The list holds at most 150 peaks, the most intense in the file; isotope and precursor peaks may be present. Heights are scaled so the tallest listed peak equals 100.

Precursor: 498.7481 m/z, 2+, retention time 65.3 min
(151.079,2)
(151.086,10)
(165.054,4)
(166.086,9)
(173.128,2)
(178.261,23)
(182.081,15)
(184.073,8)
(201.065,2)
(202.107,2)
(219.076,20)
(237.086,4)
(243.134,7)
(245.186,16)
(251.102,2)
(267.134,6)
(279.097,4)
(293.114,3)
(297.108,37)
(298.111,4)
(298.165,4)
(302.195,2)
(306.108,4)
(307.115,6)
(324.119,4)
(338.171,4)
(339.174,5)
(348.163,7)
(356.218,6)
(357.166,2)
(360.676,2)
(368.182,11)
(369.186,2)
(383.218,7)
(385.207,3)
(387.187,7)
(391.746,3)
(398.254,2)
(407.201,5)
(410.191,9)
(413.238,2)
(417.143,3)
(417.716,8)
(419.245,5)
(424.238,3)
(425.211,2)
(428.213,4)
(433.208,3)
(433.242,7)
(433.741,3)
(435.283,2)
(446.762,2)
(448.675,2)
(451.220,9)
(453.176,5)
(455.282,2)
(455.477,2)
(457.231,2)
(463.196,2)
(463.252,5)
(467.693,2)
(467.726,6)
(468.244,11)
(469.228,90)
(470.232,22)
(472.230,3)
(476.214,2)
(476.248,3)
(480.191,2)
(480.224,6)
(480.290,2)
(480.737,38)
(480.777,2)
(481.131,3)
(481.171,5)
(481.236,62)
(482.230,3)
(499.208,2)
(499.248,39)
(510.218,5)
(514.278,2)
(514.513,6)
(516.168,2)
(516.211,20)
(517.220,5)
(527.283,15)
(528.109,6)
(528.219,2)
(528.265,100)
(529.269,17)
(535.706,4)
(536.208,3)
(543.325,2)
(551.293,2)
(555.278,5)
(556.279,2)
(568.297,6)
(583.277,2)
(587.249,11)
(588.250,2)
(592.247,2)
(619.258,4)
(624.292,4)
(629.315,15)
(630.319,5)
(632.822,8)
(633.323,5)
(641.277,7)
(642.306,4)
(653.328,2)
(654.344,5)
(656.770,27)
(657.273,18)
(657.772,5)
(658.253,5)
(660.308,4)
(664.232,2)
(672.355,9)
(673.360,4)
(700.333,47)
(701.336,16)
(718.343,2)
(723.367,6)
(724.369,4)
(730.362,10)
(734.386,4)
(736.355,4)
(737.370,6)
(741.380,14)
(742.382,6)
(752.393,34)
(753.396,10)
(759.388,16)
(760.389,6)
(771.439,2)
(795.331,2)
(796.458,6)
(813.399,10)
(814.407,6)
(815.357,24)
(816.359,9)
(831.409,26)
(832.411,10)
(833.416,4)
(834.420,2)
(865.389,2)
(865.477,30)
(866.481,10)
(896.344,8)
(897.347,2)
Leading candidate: LEIGDTTTF
Confidence in the match: secure, 99%
Modified residues: none; Monoisotopic mass: 995.4811 Da; Bonds covered: 7 of 8; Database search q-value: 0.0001; Protein match: Ubiquitin-like modifier-activating enzyme 7 (UBA7, P41226)
Ions assigned: [(166.086, "y1"), (243.134, "b2"), (267.134, "y2"), (356.218, "b3"), (368.182, "y3"), (369.186, "y3 13C"), (387.187, "internal IGDT"), (413.238, "b4"), (451.220, "y4-H2O"), (469.228, "y4"), (470.232, "y4 13C"), (528.265, "b5"), (529.269, "b5 13C"), (629.315, "b6"), (630.319, "b6 13C"), (641.277, "y6"), (730.362, "b7"), (736.355, "y7-H2O"), (813.399, "b8-H2O"), (814.407, "b8-H2O 13C"), (831.409, "b8"), (832.411, "b8 13C"), (833.416, "b8 13C2"), (834.420, "b8 13C3"), (865.389, "y8-H2O")]

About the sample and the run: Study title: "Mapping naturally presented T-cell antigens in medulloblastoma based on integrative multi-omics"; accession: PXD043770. Source organism: Homo sapiens. No protease was used to prepare these peptides. The fragmentation method was CID, and the measurements were made on Orbitrap Fusion Lumos.